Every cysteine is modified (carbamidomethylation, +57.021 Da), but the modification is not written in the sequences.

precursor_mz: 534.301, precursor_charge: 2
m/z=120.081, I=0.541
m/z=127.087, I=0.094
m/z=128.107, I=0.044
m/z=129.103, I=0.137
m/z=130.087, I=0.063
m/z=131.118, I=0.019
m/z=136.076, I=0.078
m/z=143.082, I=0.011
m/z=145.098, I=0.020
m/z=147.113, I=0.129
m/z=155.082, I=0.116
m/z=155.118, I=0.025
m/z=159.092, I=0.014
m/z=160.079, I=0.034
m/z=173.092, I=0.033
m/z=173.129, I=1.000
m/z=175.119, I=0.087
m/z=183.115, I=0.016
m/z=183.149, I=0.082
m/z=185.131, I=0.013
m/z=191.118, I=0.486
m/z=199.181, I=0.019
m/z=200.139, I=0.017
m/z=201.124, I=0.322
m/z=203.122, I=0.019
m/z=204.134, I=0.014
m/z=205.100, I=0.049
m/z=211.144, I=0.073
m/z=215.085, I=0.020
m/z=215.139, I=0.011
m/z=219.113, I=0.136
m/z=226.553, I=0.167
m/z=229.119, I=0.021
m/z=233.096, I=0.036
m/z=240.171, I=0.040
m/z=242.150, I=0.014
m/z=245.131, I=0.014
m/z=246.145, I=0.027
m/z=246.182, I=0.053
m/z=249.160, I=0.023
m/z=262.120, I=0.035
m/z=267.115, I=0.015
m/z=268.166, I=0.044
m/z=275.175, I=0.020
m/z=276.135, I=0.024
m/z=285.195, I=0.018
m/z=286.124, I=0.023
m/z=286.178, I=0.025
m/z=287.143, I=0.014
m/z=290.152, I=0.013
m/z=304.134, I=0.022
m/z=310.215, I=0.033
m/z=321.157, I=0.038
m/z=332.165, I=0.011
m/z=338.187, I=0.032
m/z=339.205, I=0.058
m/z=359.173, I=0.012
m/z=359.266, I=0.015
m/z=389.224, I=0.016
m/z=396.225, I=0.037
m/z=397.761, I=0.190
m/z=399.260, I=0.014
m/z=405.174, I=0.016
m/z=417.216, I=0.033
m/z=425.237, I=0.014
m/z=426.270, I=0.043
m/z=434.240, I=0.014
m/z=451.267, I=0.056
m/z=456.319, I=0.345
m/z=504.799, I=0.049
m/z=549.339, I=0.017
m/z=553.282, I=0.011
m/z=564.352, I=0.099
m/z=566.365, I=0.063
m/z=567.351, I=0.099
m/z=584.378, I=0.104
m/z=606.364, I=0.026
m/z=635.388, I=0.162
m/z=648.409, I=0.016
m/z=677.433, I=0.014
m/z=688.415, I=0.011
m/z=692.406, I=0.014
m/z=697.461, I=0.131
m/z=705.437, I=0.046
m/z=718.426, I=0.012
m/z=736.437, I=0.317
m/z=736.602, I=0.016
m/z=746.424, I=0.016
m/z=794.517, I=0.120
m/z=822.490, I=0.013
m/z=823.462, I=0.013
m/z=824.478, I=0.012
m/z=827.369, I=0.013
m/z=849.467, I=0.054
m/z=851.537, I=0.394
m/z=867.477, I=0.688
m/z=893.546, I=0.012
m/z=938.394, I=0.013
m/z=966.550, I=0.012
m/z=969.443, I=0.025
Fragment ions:
175.12 y1
338.19 y2
451.27 y3
564.35 y4
635.39 y5
736.44 y6
867.48 y7
434.24 y7 2+
966.55 y8
201.12 b2
332.17 b3
321.16 y2-NH3
718.43 y6-H2O
849.47 y7-H2O
425.24 y7-H2O 2+
183.12 b2-H2O
173.13 a2
268.17 int TAL-H2O
286.12 int MTA-H2O
286.18 int TAL
304.13 int MTA
399.26 int TALI
417.22 int MTAL
136.08 Y immonium
Best hit: TVMTALIYR (very strong)
Calculated mass: 1066.5845 Da | Intensity explained: 40% | Backbone bonds with an ion: 8 of 8 | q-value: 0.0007 | From protein: Metalloendopeptidase-like membrane protein (Ferpe_0361, H9UAF8) | Protein positions: 279-287 | Observed mass: 1066.587 Da | Stretches of unproven order: none

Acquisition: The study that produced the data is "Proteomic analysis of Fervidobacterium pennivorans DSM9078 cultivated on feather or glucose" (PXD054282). Organism(s): Fervidobacterium pennivorans DSM 9078. Experimental condition: strain: DSM 9078; genome: CP003260. Enzyme used for proteolysis: trypsin. Data were collected on Orbitrap Exploris 480.